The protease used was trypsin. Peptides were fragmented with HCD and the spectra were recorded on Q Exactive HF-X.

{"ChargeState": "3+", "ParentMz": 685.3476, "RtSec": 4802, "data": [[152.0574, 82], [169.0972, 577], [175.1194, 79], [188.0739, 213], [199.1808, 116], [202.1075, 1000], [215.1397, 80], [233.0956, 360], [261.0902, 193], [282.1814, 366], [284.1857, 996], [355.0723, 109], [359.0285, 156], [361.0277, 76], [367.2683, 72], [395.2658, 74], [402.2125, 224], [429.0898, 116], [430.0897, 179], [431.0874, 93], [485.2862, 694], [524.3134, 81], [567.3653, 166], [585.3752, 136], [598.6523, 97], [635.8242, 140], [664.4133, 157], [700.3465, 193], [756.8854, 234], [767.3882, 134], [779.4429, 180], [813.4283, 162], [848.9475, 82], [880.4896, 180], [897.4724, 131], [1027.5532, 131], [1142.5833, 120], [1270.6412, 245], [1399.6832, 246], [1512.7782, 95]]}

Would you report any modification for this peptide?
Modifications to report: none.

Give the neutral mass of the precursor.
Multiplying (m/z − 1.00728) by 3 gives a neutral mass of 2053.021 Da.

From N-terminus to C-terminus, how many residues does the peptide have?
18 residues.

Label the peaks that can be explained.
a2 233.0956
b2 261.0902
PAI internal 282.1814
PAII internal 395.2658
y16³⁺ 598.6523
y11²⁺ 635.8242
y5 664.4133
y12²⁺ 700.3465
y13²⁺ 756.8854
y6 779.4429
y14²⁺ 813.4283
y15²⁺ 848.9475
y7 880.4896
y16²⁺ 897.4724
y8 1027.5532
y9 1142.5833
y11 1270.6412
y12 1399.6832
y13 1512.7782

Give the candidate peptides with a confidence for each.
MEPAIIEGADFTDTFLRK - high